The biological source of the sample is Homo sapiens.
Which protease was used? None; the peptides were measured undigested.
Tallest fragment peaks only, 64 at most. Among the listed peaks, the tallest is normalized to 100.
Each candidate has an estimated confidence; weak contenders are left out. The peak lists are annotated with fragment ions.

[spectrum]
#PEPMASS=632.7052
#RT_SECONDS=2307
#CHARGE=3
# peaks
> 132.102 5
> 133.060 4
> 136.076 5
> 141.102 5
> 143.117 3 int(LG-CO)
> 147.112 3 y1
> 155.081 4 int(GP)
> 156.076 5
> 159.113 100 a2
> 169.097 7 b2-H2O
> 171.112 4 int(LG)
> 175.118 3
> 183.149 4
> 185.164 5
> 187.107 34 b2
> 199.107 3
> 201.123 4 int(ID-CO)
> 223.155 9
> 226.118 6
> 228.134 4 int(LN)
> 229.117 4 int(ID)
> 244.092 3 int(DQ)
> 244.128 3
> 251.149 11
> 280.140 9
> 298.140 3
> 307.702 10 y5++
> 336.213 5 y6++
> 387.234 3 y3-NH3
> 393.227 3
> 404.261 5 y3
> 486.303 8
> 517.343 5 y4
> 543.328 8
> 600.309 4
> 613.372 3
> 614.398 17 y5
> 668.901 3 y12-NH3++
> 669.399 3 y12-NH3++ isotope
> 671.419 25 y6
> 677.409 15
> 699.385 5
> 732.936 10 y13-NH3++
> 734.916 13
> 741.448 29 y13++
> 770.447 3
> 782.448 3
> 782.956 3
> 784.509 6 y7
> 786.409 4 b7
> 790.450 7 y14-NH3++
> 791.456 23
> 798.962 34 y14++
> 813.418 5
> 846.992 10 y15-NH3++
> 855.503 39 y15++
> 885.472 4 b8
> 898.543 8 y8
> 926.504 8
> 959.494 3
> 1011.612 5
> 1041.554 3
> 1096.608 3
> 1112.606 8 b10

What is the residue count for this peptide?
Residue count: 17.

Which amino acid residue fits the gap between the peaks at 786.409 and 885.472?
The residue mass of valine (V) is 99.068, which matches the gap of 99.063.

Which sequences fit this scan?
SVIDQSRVLNLGPITRK [very strong]

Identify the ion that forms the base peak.
m/z 159.113 is due to a2, that is, the first 2 residues (SV), charge 1+, minus CO.

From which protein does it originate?
Uromodulin (UMOD, P07911), residues 591 to 607.

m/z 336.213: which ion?
m/z 336.213: y6++, the last 6 residues (GPITRK), charge 2+.

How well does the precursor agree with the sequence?
The error is -0.8 ppm relative to the theoretical m/z of 632.7057.